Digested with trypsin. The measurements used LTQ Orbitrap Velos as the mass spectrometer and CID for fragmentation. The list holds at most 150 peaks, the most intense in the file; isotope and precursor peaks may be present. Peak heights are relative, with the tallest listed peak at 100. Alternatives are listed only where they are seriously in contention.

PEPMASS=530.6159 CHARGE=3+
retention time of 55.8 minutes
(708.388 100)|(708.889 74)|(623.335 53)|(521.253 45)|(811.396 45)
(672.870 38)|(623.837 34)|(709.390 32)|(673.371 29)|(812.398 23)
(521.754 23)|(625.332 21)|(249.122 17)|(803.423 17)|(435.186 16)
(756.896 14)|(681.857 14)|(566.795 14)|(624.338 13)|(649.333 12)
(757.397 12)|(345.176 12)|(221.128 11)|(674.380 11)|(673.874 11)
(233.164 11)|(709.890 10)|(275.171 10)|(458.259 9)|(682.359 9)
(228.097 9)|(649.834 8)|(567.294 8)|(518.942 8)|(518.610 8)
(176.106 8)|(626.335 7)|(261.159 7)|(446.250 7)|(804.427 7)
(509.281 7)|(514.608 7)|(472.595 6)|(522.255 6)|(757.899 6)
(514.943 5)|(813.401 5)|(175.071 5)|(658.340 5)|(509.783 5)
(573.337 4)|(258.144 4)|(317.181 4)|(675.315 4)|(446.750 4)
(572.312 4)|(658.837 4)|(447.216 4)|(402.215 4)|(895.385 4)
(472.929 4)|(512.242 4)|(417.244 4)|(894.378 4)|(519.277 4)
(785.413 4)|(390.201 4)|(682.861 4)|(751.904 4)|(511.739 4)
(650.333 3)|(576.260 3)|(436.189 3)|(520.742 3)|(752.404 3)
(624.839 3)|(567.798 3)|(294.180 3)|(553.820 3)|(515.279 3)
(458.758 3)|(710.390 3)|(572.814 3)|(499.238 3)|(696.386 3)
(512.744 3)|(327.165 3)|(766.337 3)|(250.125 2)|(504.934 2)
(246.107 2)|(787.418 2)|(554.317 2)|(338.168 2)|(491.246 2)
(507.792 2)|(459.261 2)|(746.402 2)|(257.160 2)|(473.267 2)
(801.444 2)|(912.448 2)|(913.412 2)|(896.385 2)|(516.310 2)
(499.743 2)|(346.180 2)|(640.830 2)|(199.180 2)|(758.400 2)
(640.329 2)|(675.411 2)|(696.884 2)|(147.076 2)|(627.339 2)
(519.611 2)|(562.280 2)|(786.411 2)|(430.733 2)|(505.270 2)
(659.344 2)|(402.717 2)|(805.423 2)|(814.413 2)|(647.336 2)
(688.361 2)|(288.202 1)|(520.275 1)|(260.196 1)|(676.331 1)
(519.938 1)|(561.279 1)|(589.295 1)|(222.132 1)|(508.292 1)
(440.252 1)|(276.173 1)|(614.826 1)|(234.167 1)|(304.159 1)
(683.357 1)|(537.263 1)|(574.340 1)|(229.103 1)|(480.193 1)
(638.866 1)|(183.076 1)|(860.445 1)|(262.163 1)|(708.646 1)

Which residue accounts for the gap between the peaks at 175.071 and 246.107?
The gap amounts to 71.036; the matching residue is alanine (A) at residue mass 71.037.

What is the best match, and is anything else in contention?
SSAVLDTLKVEGDQK
ID confidence: 99%

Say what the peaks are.
a(2) 147.076; b(2) 175.071; b(3)-H2O 228.097; b(3)-H2O isotope 229.103; b(3) 246.107; y(2)-H2O 257.160; y(2)-NH3 258.144; y(2) 275.171; y(2) isotope 276.173; a(4) 317.181; b(4)-H2O 327.165; y(6)^2 338.168; b(4) 345.176; b(4) isotope 346.180; y(3) 390.201; y(7)^2 402.215; y(7)^2 isotope 402.717; b(5)-H2O 440.252; y(4) 447.216; b(5) 458.259; b(5) isotope 459.261; y(13)^3 472.595; y(13)^3 isotope 472.929; y(13)^3 2nd isotope 473.267; b(10)^2 507.792; b(10)^2 isotope 508.292; y(9)^2 509.281; y(9)^2 isotope 509.783; y(10)^2 566.795; y(10)^2 isotope 567.294; y(10)^2 2nd isotope 567.798; b(11)^2 572.312; b(11)^2 isotope 572.814; y(5) 576.260; y(11)-NH3^2 614.826; y(11)^2 623.335; y(11)^2 isotope 623.837; y(11)^2 2nd isotope 624.338; y(11)^2 3rd isotope 624.839; b(13)-H2O^2 649.333; b(13)-H2O^2 isotope 649.834; b(13)-H2O^2 2nd isotope 650.333; b(13)^2 658.340; b(13)^2 isotope 658.837; b(13)^2 2nd isotope 659.344; y(12)^2 672.870; y(12)^2 isotope 673.371; y(12)^2 2nd isotope 673.874; y(12)^2 3rd isotope 674.380; y(13)^2 708.388; y(13)^2 isotope 708.889; y(13)^2 2nd isotope 709.390; y(13)^2 3rd isotope 709.890; y(14)^2 751.904; y(14)^2 isotope 752.404; y(7)-H2O 785.413; y(7)-H2O isotope 786.411; b(8) 787.418; y(7) 803.423; y(7) isotope 804.427; y(7) 2nd isotope 805.423